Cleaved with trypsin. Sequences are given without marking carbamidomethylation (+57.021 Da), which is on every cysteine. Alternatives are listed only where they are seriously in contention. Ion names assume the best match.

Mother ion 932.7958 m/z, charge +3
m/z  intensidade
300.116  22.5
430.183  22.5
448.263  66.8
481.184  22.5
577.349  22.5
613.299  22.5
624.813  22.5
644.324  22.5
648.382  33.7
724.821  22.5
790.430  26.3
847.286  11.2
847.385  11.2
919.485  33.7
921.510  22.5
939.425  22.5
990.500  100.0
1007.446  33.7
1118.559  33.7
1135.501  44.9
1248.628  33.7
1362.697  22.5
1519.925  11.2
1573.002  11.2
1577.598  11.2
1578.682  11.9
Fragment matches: 448.263 (y4), 648.382 (y6 +AE), 790.430 (y8 +AA), 919.485 (y9 +E), 990.500 (y10 +A), 1118.559 (y11 +Q), 1135.501 (b9), 1248.628 (b10 +L), 624.813 (b10 2+), 939.425 (b16 2+)
Peptide candidates:
1. LLQDYHDSYLLSETQAEAAAETLSK	90%
Theoretical neutral mass: 2795.3501 Da | Precursor mass error: +5.5 ppm | Share of listed intensity explained: 58% | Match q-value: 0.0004